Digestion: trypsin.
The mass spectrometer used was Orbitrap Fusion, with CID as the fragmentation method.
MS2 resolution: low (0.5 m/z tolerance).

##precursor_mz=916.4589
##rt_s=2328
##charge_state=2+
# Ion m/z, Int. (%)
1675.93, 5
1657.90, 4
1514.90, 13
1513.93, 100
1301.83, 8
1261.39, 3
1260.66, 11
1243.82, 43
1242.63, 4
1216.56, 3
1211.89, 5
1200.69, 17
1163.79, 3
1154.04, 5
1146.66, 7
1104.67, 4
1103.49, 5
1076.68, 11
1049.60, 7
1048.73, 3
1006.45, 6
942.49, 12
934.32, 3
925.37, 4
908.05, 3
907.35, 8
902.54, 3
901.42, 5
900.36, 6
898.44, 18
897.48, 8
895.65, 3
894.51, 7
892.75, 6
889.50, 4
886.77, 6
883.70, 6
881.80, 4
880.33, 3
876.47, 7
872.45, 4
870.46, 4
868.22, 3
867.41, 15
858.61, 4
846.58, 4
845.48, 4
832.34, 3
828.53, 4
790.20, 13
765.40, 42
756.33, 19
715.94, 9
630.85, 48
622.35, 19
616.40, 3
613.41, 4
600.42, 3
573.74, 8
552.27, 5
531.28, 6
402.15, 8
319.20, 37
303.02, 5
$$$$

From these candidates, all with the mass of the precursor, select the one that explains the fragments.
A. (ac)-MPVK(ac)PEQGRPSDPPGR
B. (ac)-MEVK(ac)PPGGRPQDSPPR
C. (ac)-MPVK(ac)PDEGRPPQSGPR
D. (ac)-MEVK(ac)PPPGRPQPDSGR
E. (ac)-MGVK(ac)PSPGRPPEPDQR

D
Count of matched b and y ions: 3 for A, 10 for B, 3 for C, 14 for D and 3 for E.

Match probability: 0.99
What each peak is:
* 319.20 = y3
* 531.28 = y5
* 756.33 = y7
* 1163.79 = y11
* 1260.66 = y12
* 630.85 = y12++
* 715.94 = y13++
* 765.40 = y14++
* 303.02 = b2
* 402.15 = b3
* 1076.68 = b9
* 1301.83 = b11
* 1513.93 = b13
* 1657.90 = b15
* 894.51 = y8-H2O
* 1049.60 = y10-NH3
* 1146.66 = y11-NH3
* 1242.63 = y12-H2O
* 845.48 = b7-H2O
* 846.58 = b7-NH3
* 907.35 = p-H2O++
* 895.65 = y8-H2O isotope
* 1514.90 = b13 isotope